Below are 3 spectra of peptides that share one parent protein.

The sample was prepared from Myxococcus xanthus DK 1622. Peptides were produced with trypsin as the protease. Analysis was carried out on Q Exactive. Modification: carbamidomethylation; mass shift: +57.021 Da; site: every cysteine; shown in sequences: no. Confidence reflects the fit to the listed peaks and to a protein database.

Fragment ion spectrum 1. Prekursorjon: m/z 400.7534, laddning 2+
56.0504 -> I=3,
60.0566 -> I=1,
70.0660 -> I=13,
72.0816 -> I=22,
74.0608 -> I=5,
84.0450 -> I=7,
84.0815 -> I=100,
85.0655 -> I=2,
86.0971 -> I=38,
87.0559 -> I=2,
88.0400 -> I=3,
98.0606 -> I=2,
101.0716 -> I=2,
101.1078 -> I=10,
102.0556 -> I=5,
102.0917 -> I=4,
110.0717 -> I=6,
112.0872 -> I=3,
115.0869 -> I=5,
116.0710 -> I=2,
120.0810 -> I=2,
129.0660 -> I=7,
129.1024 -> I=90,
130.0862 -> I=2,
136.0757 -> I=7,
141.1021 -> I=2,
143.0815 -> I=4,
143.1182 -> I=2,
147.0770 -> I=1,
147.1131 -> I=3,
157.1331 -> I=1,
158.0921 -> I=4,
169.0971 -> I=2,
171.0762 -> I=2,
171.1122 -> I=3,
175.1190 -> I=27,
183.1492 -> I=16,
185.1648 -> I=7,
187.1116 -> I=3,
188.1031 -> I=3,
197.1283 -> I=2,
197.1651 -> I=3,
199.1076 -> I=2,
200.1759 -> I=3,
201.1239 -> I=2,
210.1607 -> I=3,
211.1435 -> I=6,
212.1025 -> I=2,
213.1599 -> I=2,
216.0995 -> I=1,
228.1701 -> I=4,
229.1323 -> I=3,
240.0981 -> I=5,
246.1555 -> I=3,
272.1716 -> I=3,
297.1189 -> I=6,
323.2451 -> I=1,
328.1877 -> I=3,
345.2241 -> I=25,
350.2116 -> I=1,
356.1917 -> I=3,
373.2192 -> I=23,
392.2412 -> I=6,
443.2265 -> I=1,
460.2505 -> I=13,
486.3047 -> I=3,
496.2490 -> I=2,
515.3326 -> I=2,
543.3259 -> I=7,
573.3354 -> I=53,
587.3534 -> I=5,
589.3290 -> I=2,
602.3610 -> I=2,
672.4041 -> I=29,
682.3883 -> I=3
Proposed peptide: KVLDVAR
Match confidence: almost certain, 99%
Identified fragments: 175.1190 -> y1, 246.1555 -> y2, 345.2241 -> y3, 460.2505 -> y4, 573.3354 -> y5, 672.4041 -> y6, 228.1701 -> b2, 158.0921 -> y1-NH3, 229.1323 -> y2-NH3, 443.2265 -> y4-NH3, 210.1607 -> b2-H2O, 211.1435 -> b2-NH3, 323.2451 -> b3-H2O, 101.1078 -> a1, 200.1759 -> a2, 392.2412 -> precursor-NH3²⁺, 328.1877 -> internal-VLD, 72.0816 -> imm(V), 84.0815 -> imm(K-NH3), 86.0971 -> imm(L/I), 88.0400 -> imm(D), 112.0872 -> imm(R-NH3)

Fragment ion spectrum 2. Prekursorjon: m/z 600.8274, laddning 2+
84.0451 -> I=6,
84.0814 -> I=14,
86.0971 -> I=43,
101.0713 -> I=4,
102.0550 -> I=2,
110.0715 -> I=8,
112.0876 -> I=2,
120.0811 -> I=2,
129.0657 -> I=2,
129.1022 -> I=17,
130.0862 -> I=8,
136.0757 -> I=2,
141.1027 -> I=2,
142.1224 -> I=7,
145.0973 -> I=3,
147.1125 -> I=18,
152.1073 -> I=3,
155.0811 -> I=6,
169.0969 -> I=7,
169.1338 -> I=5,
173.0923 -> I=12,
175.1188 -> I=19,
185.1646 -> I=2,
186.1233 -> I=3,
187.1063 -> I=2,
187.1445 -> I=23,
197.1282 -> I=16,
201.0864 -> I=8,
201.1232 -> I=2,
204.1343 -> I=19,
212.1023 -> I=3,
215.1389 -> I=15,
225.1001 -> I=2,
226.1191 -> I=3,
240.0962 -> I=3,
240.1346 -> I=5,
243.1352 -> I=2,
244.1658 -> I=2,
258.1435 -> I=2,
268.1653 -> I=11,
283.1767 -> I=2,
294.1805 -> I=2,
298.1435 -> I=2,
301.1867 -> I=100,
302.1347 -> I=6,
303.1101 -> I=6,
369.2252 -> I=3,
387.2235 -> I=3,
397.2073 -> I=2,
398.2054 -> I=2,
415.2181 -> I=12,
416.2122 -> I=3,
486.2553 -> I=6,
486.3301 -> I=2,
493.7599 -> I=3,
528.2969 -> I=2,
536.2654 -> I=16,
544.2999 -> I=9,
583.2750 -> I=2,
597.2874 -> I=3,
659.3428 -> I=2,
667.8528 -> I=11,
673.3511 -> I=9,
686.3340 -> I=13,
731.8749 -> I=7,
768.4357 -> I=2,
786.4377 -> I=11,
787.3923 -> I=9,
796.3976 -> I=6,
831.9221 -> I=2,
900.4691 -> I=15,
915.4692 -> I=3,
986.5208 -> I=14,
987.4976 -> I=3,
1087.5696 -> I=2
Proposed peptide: LTAEIEKDPGK
Match confidence: almost certain, 99%
Identified fragments: 147.1125 -> y1, 204.1343 -> y2, 301.1867 -> y3, 416.2122 -> y4, 544.2999 -> y5, 673.3511 -> y6, 786.4377 -> y7, 915.4692 -> y8, 986.5208 -> y9, 493.7599 -> y9²⁺, 1087.5696 -> y10, 215.1389 -> b2, 415.2181 -> b4, 528.2969 -> b5, 900.4691 -> b8, 129.1022 -> y1-H2O, 130.0862 -> y1-NH3, 186.1233 -> y2-H2O, 187.1063 -> y2-NH3, 283.1767 -> y3-H2O, 398.2054 -> y4-H2O, 768.4357 -> y7-H2O, 197.1282 -> b2-H2O, 268.1653 -> b3-H2O, 397.2073 -> b4-H2O, 187.1445 -> a2, 387.2235 -> a4, 145.0973 -> internal-TA-CO, 155.0811 -> internal-PG, 173.0923 -> internal-TA, 201.0864 -> internal-AE, 240.1346 -> internal-EK-H2O, 243.1352 -> internal-EI, 258.1435 -> internal-EK, 302.1347 -> internal-TAE, 486.2553 -> internal-IEKD, 84.0451 -> imm(E-H2O), 84.0814 -> imm(K-NH3), 86.0971 -> imm(L/I), 102.0550 -> imm(E)

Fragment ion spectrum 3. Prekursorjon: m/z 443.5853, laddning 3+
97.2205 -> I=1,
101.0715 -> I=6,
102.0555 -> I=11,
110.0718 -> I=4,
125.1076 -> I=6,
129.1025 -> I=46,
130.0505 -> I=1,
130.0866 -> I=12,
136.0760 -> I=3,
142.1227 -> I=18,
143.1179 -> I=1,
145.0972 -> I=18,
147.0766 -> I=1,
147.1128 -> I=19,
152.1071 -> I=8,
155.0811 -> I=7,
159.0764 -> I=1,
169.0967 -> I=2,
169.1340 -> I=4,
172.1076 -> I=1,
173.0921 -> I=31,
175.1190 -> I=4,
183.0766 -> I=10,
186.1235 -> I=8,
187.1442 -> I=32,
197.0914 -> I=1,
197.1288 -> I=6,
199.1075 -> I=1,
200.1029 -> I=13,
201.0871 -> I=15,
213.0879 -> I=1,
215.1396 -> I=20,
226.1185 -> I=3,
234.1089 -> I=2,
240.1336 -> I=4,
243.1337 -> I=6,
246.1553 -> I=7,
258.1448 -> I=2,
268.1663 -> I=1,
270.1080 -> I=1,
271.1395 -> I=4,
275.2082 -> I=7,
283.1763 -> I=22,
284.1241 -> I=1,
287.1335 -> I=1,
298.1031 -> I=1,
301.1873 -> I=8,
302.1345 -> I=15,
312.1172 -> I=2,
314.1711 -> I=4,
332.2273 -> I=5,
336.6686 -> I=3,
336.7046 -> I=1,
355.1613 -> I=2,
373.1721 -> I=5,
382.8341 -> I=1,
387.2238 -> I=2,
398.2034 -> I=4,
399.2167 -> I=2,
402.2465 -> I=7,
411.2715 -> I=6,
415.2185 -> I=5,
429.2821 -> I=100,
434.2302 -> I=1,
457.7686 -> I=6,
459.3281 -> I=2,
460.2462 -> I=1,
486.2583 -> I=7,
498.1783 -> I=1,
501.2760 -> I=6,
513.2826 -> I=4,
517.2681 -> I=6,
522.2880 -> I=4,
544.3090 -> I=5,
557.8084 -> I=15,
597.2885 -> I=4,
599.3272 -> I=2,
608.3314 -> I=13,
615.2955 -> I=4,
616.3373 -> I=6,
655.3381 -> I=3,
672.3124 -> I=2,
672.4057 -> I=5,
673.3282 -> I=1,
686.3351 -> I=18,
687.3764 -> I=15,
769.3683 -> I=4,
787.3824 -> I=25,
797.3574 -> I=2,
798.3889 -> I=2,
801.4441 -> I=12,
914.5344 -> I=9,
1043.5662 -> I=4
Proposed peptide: LTAEIEKDPGKK
Match confidence: almost certain, 99%
Identified fragments: 147.1128 -> y1, 275.2082 -> y2, 332.2273 -> y3, 429.2821 -> y4, 544.3090 -> y5, 672.4057 -> y6, 336.7046 -> y6²⁺, 801.4441 -> y7, 914.5344 -> y8, 457.7686 -> y8²⁺, 1043.5662 -> y9, 522.2880 -> y9²⁺, 557.8084 -> y10²⁺, 608.3314 -> y11²⁺, 215.1396 -> b2, 415.2185 -> b4, 129.1025 -> y1-H2O, 130.0866 -> y1-NH3, 411.2715 -> y4-H2O, 513.2826 -> y9-H2O²⁺, 599.3272 -> y11-H2O²⁺, 197.1288 -> b2-H2O, 268.1663 -> b3-H2O, 187.1442 -> a2, 387.2238 -> a4, 270.1080 -> internal-DPG, 283.1763 -> internal-PGK, 284.1241 -> internal-TAE-H2O, 302.1345 -> internal-TAE, 314.1711 -> internal-AEI, 355.1613 -> internal-EKD-H2O, 373.1721 -> internal-EKD, 398.2034 -> internal-KDPG, 486.2583 -> internal-IEKD, 102.0555 -> imm(E)

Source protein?
Biopolymer transport protein, ExbD/TolR family (MXAN_1447, Q1DCB9).

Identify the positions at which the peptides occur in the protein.
LTAEIEKDPGK (90-100), LTAEIEKDPGKK (90-101), KVLDVAR (117-123).

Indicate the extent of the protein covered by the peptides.
The protein has 138 residues and they cover 19 of them (14%).